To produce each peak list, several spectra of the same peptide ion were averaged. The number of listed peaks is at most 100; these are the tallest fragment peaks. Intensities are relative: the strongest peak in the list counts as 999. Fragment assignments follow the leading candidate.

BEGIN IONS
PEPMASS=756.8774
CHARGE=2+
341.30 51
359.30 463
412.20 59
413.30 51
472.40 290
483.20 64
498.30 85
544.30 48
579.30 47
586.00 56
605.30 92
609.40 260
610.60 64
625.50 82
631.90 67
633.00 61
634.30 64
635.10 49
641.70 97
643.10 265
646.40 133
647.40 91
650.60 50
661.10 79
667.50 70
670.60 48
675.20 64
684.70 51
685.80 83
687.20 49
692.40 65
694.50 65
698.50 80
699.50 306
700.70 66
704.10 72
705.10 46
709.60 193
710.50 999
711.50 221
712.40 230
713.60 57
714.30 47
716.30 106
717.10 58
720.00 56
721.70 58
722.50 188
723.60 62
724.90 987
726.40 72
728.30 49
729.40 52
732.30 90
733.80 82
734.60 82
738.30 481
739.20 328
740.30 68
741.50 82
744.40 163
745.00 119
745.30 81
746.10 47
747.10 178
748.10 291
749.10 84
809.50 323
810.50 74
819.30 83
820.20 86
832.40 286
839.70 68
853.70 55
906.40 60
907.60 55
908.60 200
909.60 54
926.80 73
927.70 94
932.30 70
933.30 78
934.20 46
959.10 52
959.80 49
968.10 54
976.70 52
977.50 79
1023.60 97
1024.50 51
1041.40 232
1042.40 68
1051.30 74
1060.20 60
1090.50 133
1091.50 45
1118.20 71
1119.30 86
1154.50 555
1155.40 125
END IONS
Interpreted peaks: y3 +PSR 359.30, y4 +L 472.40, y5 +H 609.40, y6 +L 722.50, y7 +S 809.50, y8 +V 908.60, y9 +D 1023.60, y11(2+) +NM(ox) 643.10, y12(2+) +L 699.50, b5 605.30, b9 1041.40, b10 +L 1154.50, y3-H2O 341.30, parent-H2O(2+) 748.10, y5 13C 610.60, y6 13C 723.60, y7 13C 810.50, y8 13C 909.60, b9 13C 1042.40, b10 13C 1155.40
Candidates:
  DLNM(ox)DVSLHLPSR | 99%
Calculated mass: 1511.7402 Da | Bonds covered: 9 of 12 | Protein: Complement C3 (C3, P01026) | Order not shown by the fragments: N3-M4, P11-R13

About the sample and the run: The sample was sourced from Rattus norvegicus. Fragmentation | CID. Low-resolution MS/MS; allow 0.5 m/z on fragment masses.